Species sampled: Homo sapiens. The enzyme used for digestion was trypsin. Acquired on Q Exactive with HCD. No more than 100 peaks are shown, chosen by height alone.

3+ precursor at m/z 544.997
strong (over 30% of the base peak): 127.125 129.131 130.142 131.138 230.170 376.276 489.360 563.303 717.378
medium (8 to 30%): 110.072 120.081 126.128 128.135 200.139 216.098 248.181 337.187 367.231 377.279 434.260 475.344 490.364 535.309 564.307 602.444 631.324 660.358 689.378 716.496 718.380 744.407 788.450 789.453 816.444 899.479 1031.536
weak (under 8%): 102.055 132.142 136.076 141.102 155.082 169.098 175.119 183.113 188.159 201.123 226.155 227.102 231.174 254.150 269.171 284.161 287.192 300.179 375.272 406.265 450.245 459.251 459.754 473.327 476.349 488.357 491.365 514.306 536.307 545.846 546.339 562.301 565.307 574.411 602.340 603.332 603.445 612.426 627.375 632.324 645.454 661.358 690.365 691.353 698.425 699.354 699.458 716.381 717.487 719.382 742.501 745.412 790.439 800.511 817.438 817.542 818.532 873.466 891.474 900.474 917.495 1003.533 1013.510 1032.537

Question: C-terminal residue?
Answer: Lysine (K)

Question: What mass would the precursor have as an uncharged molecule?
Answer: First m/z − 1.00728, then × 3: 1631.969 Da.

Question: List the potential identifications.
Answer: {"(tmt)-GFEPGVTNILK(tmt)": 0.99}

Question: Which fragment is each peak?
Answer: 489.360 (y2); 717.378 (b5); 376.276 (y1); 563.303 (b3); 131.138 (reporter); 129.131 (reporter); 127.125 (reporter); 230.170 (cleaved tag); 130.142 (reporter); 718.380 (b5 isotope); 128.135 (reporter); 126.128 (reporter); 120.081 (imm F); 490.364 (y2 isotope); 816.444 (b6); 564.307 (b3 isotope); 788.450 (a6); 434.260 (b2); 216.098 (int. TN); 602.444 (y3); 535.309 (a3); 377.279 (y1 isotope); 1031.536 (b8); 660.358 (b4); 689.378 (a5); 899.479 (b7-H2O); 789.453 (a6 isotope); 155.082 (int. PG); 917.495 (b7); 719.382 (b5 2nd isotope); 1032.537 (b8 isotope); 406.265 (a2); 287.192 (b1); 800.511 (y5-NH3); 603.445 (y3 isotope); 102.055 (imm E); 536.307 (a3 isotope); 491.365 (y2 2nd isotope); 817.542 (y5); 183.113 (int. VT-H2O); 254.150 (int. PGV); 231.174 (cleaved tag isotope); 699.458 (y4-NH3); 661.358 (b4 isotope); 565.307 (b3 2nd isotope); 201.123 (int. VT); 132.142 (reporter isotope); 227.102 (int. EP)

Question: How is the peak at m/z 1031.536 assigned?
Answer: m/z: 1031.536 | Ion: b8 | Description: the first 8 residues (GFEPGVTN), charge 1+

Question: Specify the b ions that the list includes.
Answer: b1, b2, b3, b4, b5, b6, b7 and b8.

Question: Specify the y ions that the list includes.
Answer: y1, y2, y3 and y5.

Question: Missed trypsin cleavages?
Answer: No site was missed.